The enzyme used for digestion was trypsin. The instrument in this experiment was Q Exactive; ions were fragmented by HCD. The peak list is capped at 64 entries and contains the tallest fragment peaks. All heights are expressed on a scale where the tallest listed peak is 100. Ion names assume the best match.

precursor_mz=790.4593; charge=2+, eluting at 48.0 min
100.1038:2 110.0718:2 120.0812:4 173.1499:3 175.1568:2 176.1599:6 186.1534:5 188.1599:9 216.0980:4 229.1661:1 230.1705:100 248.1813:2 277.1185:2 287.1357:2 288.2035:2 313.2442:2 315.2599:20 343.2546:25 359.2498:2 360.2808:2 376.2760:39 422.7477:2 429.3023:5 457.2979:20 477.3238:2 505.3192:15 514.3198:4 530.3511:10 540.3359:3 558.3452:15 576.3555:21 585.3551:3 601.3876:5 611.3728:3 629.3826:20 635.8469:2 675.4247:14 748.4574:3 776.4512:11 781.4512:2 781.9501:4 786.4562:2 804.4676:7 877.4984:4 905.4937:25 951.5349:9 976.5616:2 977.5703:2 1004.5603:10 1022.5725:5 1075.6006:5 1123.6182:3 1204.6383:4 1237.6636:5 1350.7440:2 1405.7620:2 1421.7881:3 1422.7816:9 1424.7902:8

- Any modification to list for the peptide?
  Yes, it is modified: a TMT 6/10/11-plex tag on the N-terminus and a TMT 6/10/11-plex tag on K10.

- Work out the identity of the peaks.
  y1+ +K[TMT6plex] = 376.2760, y2+ +E = 505.3192, y3+ +A = 576.3555, y4+ +V = 675.4247, y5+ +E = 804.4676, y6+ +F = 951.5349, y7+ +A = 1022.5725, y8+ +T = 1123.6182, y9+ +N = 1237.6636, b1+ +[TMT6plex]-L = 343.2546, b2+ +N = 457.2979, b3+ +T = 558.3452, b4+ +A = 629.3826, b5+ +F = 776.4512, b6+ +E = 905.4937, b7+ +V = 1004.5603, b8+ +A = 1075.6006, b9+ +E = 1204.6383, y1-NH3+ = 359.2498, y5-H2O+ = 786.4562, b3-H2O+ = 540.3359, b4-H2O+ = 611.3728, a1+ = 315.2599, a2+ = 429.3023, a3+ = 530.3511, a4+ = 601.3876, a5+ = 748.4574, a6+ = 877.4984, a7+ = 976.5616, precursor-H2O++ = 781.4512, precursor-NH3++ = 781.9501, int(NT) = 216.0980, int(FE) = 277.1185, int(NTA) = 287.1357, immonium F = 120.0812, intact tag = 230.1705, a7+ isotope = 977.5703

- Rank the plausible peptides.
  [TMT6plex]-LNTAFEVAEK[TMT6plex] (prob. 99%)

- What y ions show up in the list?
  y1, y2, y3, y4, y5, y6, y7, y8 and y9.